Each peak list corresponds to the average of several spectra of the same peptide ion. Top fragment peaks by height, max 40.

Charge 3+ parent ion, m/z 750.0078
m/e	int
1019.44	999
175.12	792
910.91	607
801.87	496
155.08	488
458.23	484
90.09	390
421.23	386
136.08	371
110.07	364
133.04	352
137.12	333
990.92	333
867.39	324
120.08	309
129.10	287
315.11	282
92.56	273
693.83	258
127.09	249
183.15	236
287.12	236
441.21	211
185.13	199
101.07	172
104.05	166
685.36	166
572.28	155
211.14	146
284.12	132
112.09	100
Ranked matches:
  LPGC(+57.02)SMCLAMNNDRLNPGER, probability 99%
Modified residues: carbamidomethylation on C4 | Formula: C89H150N30O30S4 | Theoretical neutral mass: 2247.0017 Da | Bond coverage: 11 of 19 | From protein: 3-isopropylmalate dehydratase large subunit (leuC, P0A6A6) | Position in protein: 404-423 | Protein's organism: Escherichia coli
Peak annotations: 104.05 [immonium M], 112.09 [immonium R-NH3], 127.09 [internal PG-CO], 133.04 [immonium C(cam)], 155.08 [internal PG], 175.12 [y1], 183.15 [a2], 185.13 [internal LA], 211.14 [b2], 284.12 [internal PGE], 315.11 [internal PGC(+57.02)], 421.23 [y7++], 441.21 [y4-NH3], 458.23 [y4], 572.28 [y5], 685.36 [y6], 693.83 [y12++], 801.87 [y14++], 867.39 [y15++], 910.91 [y16++], 990.92 [y17++], 1019.44 [y18++]

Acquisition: This one is from Escherichia coli. The spectra were recorded with HCD fragmentation.